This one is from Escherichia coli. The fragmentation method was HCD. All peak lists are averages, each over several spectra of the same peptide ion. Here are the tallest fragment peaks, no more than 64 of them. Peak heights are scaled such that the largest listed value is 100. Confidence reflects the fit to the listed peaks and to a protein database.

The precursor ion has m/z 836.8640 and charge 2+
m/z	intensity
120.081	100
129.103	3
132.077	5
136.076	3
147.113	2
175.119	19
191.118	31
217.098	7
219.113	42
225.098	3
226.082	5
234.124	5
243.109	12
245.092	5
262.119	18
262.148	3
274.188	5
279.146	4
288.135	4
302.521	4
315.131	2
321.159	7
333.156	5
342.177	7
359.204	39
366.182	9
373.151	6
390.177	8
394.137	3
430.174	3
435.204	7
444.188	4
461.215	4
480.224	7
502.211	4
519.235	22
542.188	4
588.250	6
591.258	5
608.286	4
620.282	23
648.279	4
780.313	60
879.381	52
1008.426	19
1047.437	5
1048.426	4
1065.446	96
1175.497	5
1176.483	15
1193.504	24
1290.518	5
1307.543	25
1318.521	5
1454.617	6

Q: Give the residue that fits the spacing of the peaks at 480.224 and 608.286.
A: The two peaks differ by 128.062; this matches glutamine (Q), residue mass 128.059.

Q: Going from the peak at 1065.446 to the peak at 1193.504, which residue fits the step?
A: The residue mass of glutamine (Q) is 128.059, which matches the gap of 128.058.

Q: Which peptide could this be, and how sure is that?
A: FAFNQGEVC[+57.0215]TC[+57.0215]PSR
Match probability: 99%
Runners-up: none

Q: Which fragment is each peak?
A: y1 at 175.119 | y2 at 262.148 | y3 at 359.204 | y4 at 519.235 | y5 at 620.282 | y6 at 780.313 | y7 at 879.381 | y8 at 1008.426 | y9 at 1065.446 | y10 at 1193.504 | y11 at 1307.543 | y12 at 1454.617 | b2 at 219.113 | b3 at 366.182 | b4 at 480.224 | b5 at 608.286 | y3-17 at 342.177 | y4-17 at 502.211 | y9-18 at 1047.437 | y9-17 at 1048.426 | y10-18 at 1175.497 | y10-17 at 1176.483 | y10-18^2 at 588.250 | y11-17 at 1290.518 | b5-17 at 591.258 | b6-17 at 648.279 | a2 at 191.118 | internal FN-28 at 234.124 | internal NQ at 243.109 | internal FN at 262.119 | internal QGE at 315.131 | internal AFN at 333.156 | internal FNQ at 390.177 | internal AFNQ at 461.215 | imm. F at 120.081

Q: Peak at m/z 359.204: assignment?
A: mz=359.204; ion=y3; description=the last 3 residues (PSR), charge 1+